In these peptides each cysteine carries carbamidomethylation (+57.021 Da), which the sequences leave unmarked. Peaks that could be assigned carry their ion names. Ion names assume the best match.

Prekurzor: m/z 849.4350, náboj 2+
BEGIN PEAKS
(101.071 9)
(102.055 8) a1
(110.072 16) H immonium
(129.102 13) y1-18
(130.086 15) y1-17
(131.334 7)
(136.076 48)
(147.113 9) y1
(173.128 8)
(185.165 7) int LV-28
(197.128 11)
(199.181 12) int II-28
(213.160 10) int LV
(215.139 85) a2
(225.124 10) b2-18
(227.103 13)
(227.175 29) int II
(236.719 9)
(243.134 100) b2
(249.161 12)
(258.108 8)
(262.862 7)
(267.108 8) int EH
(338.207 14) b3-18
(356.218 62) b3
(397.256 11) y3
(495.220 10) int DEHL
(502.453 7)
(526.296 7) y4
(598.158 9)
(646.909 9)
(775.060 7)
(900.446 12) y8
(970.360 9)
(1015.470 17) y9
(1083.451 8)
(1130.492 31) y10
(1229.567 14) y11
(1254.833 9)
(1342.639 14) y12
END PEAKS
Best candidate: EIILVDDASTDEHLK (0.99)
Monoisotopic mass: 1696.8519 Da | Mass error: +2.1 ppm | Matched intensity: 73% | Cleavages seen: 9 of 14 | Source protein: Polypeptide N-acetylgalactosaminyltransferase 6 (Galnt6, Q8C7U7) | Location: 211-225 | Taxon: Mus musculus | Residues the ladder does not order: E1-I2, A8-D11, H13-L14

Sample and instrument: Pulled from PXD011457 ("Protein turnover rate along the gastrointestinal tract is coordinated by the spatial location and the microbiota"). The sample was prepared from Mus musculus. Conditions of this sample: fraction: SAX fraction pH 3. Proteolytic enzyme: trypsin. These are HCD spectra.